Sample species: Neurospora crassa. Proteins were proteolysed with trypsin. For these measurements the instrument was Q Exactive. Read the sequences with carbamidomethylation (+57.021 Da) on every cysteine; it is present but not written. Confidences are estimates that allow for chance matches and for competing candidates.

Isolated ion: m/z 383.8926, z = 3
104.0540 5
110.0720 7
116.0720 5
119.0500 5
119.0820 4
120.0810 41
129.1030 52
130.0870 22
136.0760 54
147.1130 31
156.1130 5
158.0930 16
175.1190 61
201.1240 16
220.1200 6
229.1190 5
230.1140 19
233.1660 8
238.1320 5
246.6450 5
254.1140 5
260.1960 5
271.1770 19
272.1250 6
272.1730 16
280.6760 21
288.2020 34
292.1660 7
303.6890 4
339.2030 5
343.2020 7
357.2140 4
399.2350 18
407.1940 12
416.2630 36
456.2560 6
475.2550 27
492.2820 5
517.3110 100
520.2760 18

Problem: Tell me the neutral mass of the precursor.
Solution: Mass (neutral) 1148.656 Da, computed as (m/z − 1.00728) × 3.

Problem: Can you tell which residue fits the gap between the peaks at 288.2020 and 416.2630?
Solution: The gap comes to 128.0610. The residue that fits is glutamine (Q), residue mass 128.0586.

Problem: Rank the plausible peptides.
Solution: YKDLITQLR (near certain, 98%)

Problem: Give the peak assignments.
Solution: Y immonium 136.0760 | y1-NH3 158.0930 | y1 175.1190 | internal-DL-CO 201.1240 | internal-DL 229.1190 | internal-TQ 230.1140 | y2-NH3 271.1770 | y2 288.2020 | b2 292.1660 | internal-KDL 357.2140 | y3-NH3 399.2350 | b3 407.1940 | y3 416.2630 | a4 492.2820 | y4 517.3110 | b4 520.2760

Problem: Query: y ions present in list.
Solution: y1, y2, y3 and y4.

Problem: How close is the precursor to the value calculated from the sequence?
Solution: The calculated value is m/z 383.8924, and the resulting error is +0.5 ppm.

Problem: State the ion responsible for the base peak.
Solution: The peak at m/z 517.3110 is assigned to y4, which represents the last 4 residues (TQLR), charge 1+.

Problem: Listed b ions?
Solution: b2, b3 and b4.